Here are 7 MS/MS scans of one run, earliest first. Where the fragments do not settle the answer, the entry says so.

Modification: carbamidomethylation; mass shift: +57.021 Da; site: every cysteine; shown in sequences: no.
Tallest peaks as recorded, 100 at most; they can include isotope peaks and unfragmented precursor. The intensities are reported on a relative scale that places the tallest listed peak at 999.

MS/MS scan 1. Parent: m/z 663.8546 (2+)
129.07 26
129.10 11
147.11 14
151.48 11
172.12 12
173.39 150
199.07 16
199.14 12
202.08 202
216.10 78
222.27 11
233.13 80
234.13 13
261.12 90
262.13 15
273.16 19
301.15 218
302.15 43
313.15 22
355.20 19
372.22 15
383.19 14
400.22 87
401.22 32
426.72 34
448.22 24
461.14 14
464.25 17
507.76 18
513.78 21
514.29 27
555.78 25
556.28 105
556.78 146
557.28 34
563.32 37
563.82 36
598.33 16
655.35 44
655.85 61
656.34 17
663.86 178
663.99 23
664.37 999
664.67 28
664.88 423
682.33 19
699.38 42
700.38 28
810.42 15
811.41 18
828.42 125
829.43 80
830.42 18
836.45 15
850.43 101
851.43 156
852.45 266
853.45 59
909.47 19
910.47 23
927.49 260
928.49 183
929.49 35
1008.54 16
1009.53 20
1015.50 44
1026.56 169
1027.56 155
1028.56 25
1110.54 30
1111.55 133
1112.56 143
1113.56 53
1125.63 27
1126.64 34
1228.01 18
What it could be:
  SNVVVETNHTVK (prob. 99%)
Share of listed intensity explained: 42%; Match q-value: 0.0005
Assigned peaks: y1-H2O at 129.10; y1 at 147.11; int VV at 199.14; b2 at 202.08; int TN at 216.10; a3 at 273.16; b3 at 301.15; b3 13C at 302.15; a4 at 372.22; b4-NH3 at 383.19; b4 at 400.22; b4 13C at 401.22; y8 2+ at 464.25; y9 2+ at 513.78; y9 2+ 13C at 514.29; y10 2+ at 563.32; y10 2+ 13C at 563.82; y5 at 598.33; p-NH3 2+ at 655.35; p-NH3 2+ 13C at 655.85; p 2+ at 663.86; y6 at 699.38; y6 13C at 700.38; y7 at 828.42; y7 13C at 829.43; y7 13C2 at 830.42; y8-H2O at 909.47; y8-NH3 at 910.47; y8 at 927.49; y8 13C at 928.49; y8 13C2 at 929.49; y9-H2O at 1008.54; y9-NH3 at 1009.53; y9 at 1026.56; y9 13C at 1027.56; y9 13C2 at 1028.56; y10 at 1125.63; y10 13C at 1126.64

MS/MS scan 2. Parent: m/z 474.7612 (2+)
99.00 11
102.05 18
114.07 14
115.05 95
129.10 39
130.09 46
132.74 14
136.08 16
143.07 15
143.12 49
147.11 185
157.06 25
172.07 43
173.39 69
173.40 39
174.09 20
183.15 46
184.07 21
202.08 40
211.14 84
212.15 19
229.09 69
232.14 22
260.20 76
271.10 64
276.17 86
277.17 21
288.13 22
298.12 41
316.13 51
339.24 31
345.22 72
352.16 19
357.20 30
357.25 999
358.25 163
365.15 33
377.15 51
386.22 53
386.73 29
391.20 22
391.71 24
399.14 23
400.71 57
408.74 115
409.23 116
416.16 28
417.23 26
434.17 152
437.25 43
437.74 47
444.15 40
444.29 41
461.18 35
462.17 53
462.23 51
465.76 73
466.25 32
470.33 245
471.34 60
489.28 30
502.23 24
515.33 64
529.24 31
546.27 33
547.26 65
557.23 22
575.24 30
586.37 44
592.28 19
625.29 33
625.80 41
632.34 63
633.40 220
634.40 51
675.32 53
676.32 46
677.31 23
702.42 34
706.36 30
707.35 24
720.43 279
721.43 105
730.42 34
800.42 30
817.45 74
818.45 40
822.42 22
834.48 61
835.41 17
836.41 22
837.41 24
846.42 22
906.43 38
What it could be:
  GGNSYIPLK (prob. 99%)
Share of listed intensity explained: 64%; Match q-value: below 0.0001
Assigned peaks: b2 at 115.05; y1-H2O at 129.10; y1-NH3 at 130.09; Imm-Y at 136.08; y1 at 147.11; int GN at 172.07; int NS-CO at 174.09; int IP-CO at 183.15; int NS-H2O at 184.07; int NS at 202.08; int IP at 211.14; int IP 13C at 212.15; b3 at 229.09; y2 at 260.20; a4 at 288.13; b4-H2O at 298.12; b4 at 316.13; y3-H2O at 339.24; y3 at 357.25; y3 13C at 358.25; int NSY at 365.15; y7-H2O 2+ at 408.74; y7-NH3 2+ at 409.23; y8-H2O 2+ at 437.25; y8-NH3 2+ at 437.74; b5-H2O at 461.18; b5-NH3 at 462.17; p-H2O 2+ at 465.76; y4 at 470.33; y4 13C at 471.34; y5 at 633.40; y5 13C at 634.40; y6-H2O at 702.42; y6 at 720.43; y6 13C at 721.43; y7-NH3 at 817.45; y7-NH3 13C at 818.45; y7 at 834.48

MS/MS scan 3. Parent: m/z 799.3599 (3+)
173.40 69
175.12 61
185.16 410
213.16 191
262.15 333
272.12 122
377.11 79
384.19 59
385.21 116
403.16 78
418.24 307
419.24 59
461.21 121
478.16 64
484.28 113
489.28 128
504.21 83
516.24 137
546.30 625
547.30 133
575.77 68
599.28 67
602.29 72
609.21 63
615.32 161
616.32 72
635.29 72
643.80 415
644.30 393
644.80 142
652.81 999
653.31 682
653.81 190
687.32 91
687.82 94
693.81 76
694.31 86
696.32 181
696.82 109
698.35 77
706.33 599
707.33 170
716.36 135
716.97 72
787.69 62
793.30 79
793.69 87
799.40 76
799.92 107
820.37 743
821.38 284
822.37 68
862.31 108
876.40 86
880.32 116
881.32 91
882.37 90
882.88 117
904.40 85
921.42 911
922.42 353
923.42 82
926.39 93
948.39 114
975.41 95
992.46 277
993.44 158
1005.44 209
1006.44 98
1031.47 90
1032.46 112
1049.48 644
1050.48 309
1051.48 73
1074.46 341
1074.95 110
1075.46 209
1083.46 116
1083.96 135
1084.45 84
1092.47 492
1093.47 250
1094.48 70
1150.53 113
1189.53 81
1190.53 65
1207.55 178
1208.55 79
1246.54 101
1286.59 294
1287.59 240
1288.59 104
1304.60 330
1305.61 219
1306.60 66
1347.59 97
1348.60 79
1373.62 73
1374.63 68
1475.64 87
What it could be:
  LVN[Deamidated]GVMTCESPGTGATNCGAGVSR (prob. 95%)
Share of listed intensity explained: 89%; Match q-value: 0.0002
Assigned peaks: y1 at 175.12; a2 at 185.16; b2 at 213.16; y2 at 262.15; int VN[Deamidated]G at 272.12; int CES at 377.11; int PGTGA at 384.19; b4 at 385.21; int N[Deamidated]GVM at 403.16; y4 at 418.24; y4 13C at 419.24; y9 2+ at 461.21; int TCES at 478.16; b5 at 484.28; y5 at 489.28; y6 at 546.30; y6 13C at 547.30; y12 2+ at 575.77; b6 at 615.32; b6 13C at 616.32; y14-H2O 2+ at 643.80; y14-H2O 2+ 13C at 644.30; y14-H2O 2+ 13C2 at 644.80; y14 2+ at 652.81; y14 2+ 13C at 653.31; y14 2+ 13C2 at 653.81; y15-H2O 2+ at 687.32; y15-H2O 2+ 13C at 687.82; y15 2+ at 696.32; y15 2+ 13C at 696.82; b7-H2O at 698.35; y7 at 706.33; y7 13C at 707.33; b7 at 716.36; y8 at 820.37; y8 13C at 821.38; y8 13C2 at 822.37; b8 at 876.40; y18-H2O 2+ at 882.37; y18-H2O 2+ 13C at 882.88; y9-NH3 at 904.40; y9 at 921.42; y9 13C at 922.42; y9 13C2 at 923.42; y19-NH3 2+ at 948.39; y10 at 992.46; b9 at 1005.44; b9 13C at 1006.44; y11-H2O at 1031.47; y11-NH3 at 1032.46; y11 at 1049.48; y11 13C at 1050.48; y11 13C2 at 1051.48; b10-H2O at 1074.46; b10-H2O 13C at 1075.46; y22-H2O 2+ at 1083.46; y22-H2O 2+ 13C at 1083.96; b10 at 1092.47; b10 13C at 1093.47; b10 13C2 at 1094.48; y12 at 1150.53; b11 at 1189.53; b11 13C at 1190.53; y13 at 1207.55; y13 13C at 1208.55; b12 at 1246.54; y14-H2O at 1286.59; y14-H2O 13C at 1287.59; y14-H2O 13C2 at 1288.59; y14 at 1304.60; y14 13C at 1305.61; y14 13C2 at 1306.60; b13 at 1347.59; b13 13C at 1348.60; y15-H2O at 1373.62; y15-H2O 13C at 1374.63; b15 at 1475.64

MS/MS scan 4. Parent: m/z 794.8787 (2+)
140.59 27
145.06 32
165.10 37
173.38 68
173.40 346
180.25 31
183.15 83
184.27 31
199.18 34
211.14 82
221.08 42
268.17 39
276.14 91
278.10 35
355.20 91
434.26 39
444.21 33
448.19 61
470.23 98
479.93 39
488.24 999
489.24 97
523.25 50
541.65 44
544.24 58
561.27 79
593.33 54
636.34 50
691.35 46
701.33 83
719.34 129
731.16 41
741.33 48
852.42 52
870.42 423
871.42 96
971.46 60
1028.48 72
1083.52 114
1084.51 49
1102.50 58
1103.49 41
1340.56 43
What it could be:
  GDFQIGTPEGVPLGSD (prob. 90%)
Share of listed intensity explained: 73%; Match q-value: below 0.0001
Assigned peaks: a2 at 145.06; int PL-CO at 183.15; int PL at 211.14; y2 at 221.08; int PLG at 268.17; int FQ at 276.14; y3 at 278.10; int PLGS at 355.20; b4 at 448.19; y5-H2O at 470.23; y5 at 488.24; y5 13C at 489.24; b5-NH3 at 544.24; b5 at 561.27; int PEGVPL at 593.33; b7-H2O at 701.33; b7 at 719.34; y9-H2O at 852.42; y9 at 870.42; y9 13C at 871.42; y10 at 971.46; y11 at 1028.48; b11-H2O at 1083.52; b11-H2O 13C at 1084.51

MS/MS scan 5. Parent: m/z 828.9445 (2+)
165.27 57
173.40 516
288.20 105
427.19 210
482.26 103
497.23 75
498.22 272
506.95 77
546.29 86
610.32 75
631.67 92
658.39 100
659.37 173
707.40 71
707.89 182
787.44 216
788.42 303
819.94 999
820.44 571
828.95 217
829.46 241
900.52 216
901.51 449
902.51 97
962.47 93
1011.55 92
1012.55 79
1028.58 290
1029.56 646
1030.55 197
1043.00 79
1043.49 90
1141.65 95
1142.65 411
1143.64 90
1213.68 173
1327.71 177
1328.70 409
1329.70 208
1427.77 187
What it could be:
  QTVDALQLEIQ[Deamidated]ELR (prob. 90%)
Share of listed intensity explained: 67%; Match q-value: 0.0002
Assigned peaks: y2 at 288.20; b4-NH3 at 427.19; b5-H2O at 497.23; b5-NH3 at 498.22; y4 at 546.29; b6-H2O at 610.32; y5 at 659.37; y6 at 788.42; p-H2O 2+ at 819.94; p-H2O 2+ 13C at 820.44; p 2+ at 828.95; y7 at 901.51; y7 13C at 902.51; y8-H2O at 1011.55; y8-H2O 13C at 1012.55; y8 at 1029.56; y9 at 1142.65; y9 13C at 1143.64; y10 at 1213.68; y11 at 1328.70; y11 13C at 1329.70; y12 at 1427.77

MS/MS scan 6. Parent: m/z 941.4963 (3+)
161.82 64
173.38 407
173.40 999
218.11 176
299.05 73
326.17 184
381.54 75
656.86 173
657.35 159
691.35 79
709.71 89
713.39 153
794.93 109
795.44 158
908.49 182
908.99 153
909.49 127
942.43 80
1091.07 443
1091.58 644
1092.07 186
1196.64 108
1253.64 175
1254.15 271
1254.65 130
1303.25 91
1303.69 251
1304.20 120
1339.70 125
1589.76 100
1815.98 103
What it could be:
  WLVQALHGHGNVIYLGGPPGNPIDVAQ (prob. 90%)
Share of listed intensity explained: 51%; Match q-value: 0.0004
Assigned peaks: y2 at 218.11; int PID at 326.17; b12 2+ at 656.86; b13 2+ at 713.39; b14 2+ at 794.93; b14 2+ 13C at 795.44; b17 2+ at 908.49; b17 2+ 13C at 908.99; b17 2+ 13C2 at 909.49; b21 2+ at 1091.07; b21 2+ 13C at 1091.58; b24 2+ at 1253.64; b24 2+ 13C at 1254.15; b24 2+ 13C2 at 1254.65; b17 at 1815.98

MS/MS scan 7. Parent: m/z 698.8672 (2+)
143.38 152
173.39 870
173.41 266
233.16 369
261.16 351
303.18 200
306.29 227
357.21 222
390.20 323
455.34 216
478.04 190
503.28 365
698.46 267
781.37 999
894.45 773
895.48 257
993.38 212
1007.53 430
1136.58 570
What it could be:
  FLEIIGW[Oxidation]YSPR (prob. 30%)
  FLEIIGWYSP[Oxidation]R (prob. 5%)
The peaks do not settle the modification site.
Assigned peaks, taking the likeliest candidate: a2 at 233.16; b2 at 261.16; b3 at 390.20; y6 at 781.37; y7 at 894.45; y8 at 1007.53; y9 at 1136.58

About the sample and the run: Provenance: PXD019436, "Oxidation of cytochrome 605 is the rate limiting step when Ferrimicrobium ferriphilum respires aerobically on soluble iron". Organism: Ferrimicrobium acidiphilum DSM 19497. Experimental condition: run type: fraction series; strain: DSM 19497; material: cells; fraction: basic reverse phase fraction 07. The digest was prepared with trypsin. Instrument: Orbitrap Fusion; fragmentation: HCD.